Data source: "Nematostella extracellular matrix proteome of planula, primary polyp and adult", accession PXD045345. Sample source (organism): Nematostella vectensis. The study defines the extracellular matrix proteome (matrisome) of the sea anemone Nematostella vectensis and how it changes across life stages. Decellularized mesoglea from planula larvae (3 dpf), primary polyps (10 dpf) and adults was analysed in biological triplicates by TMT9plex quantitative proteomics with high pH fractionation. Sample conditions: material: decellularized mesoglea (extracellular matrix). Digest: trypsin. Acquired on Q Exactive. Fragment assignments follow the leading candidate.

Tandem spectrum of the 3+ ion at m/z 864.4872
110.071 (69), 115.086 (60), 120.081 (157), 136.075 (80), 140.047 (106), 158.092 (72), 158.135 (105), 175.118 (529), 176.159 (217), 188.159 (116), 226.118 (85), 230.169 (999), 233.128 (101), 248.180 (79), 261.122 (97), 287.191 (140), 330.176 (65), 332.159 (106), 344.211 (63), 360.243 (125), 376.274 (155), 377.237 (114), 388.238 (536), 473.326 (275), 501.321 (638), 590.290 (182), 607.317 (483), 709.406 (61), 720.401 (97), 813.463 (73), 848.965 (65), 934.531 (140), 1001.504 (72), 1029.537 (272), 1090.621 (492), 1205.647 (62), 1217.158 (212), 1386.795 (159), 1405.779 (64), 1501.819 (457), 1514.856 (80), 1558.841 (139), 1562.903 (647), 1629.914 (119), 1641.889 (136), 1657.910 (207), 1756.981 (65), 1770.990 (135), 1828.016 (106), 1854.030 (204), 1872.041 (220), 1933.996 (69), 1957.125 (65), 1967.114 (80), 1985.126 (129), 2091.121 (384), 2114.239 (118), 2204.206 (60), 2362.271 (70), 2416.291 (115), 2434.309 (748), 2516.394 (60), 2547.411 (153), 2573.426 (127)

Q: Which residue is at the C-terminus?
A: Arginine, symbol R.

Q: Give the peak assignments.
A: y1 +R 175.118; y5 607.317; y6 +I 720.401; y8 +LT 934.531; y10 +GV 1090.621; y11 +D 1205.647; y12 +K[TMT6plex] 1562.903; y18 2091.121; y19 +L 2204.206; b1 +[TMT6plex]-G 287.191; b2 +T 388.238; b3 +L 501.321; b7 813.463; b9 +TD 1029.537; b10 +K[TMT6plex] 1386.795; b11 +D 1501.819; b12 +G 1558.841; b13 +V 1657.910; b14 +L 1770.990; b15 +T 1872.041; b16 +I 1985.126; y1-NH3 158.092; y3-NH3 330.176; y5-NH3 590.290; b15-H2O 1854.030; b16-H2O 1967.114; a2 360.243; a3 473.326; a13 1629.914; a16 1957.125; internal PY-CO 233.128; internal PY 261.122; internal PYA 332.159; immonium Y 136.075; whole tag 230.169

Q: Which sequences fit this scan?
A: [TMT6plex]-GTLPSGATDK[TMT6plex]DGVLTIPYATR (very strong, 99%)